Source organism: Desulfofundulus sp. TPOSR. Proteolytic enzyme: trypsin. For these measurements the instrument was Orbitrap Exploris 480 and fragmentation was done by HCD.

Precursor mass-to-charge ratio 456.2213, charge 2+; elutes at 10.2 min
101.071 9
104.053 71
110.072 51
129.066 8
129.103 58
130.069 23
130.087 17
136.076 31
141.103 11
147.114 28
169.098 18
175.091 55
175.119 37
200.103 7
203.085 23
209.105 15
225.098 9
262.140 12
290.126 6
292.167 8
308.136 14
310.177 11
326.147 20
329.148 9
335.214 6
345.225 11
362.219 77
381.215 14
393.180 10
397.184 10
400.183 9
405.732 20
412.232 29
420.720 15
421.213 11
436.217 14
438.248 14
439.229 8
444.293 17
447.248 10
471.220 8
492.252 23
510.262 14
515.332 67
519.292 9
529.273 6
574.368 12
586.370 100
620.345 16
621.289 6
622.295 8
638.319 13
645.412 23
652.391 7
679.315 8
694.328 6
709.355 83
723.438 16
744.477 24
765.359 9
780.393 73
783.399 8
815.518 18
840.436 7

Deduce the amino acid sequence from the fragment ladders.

The precursor sits at m/z 456.2213 with charge 2+, so the neutral mass is 910.428 Da.

The y series goes from the C-terminus, and its starting value is water plus a proton (19.018):
y1 147.114: +128.096 = K
y2 310.177: +163.063 = Y
y3 381.215: +71.038 = A
y4 510.262: +129.047 = E
y5 638.319: +128.057 = Q
y6 709.355: +71.036 = A
y7 780.393: +71.038 = A
Step from the final y ion to the whole peptide (MH+): 131.04 = M

Match: MAAQEAYK, calculated mass 910.422 Da.

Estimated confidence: 0.99
Matched peaks:
- immonium Q, 101.071
- immonium M, 104.053
- y1-H2O, 129.103
- y1-NH3, 130.087
- immonium Y, 136.076
- y1, 147.114
- a2, 175.091
- b2, 203.085
- y2-H2O, 292.167
- y2, 310.177
- int(AQE), 329.148
- y3, 381.215
- int(AAQE), 400.183
- y4-H2O, 492.252
- y4, 510.262
- y5-NH3, 621.289
- y5, 638.319
- y6, 709.355
- y7, 780.393